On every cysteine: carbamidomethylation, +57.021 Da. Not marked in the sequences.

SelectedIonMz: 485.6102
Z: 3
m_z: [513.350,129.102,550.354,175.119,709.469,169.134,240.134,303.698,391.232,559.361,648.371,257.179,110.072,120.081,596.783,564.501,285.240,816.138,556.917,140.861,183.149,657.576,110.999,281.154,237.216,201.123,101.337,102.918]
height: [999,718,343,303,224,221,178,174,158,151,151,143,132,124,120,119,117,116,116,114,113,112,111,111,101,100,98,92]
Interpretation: none found
Neutral mass: 1453.809 Da

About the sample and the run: This sample is of Homo sapiens origin. Conditions of this sample: material: cultured cells (cell line). The experiment used Q Exactive HF as its mass spectrometer.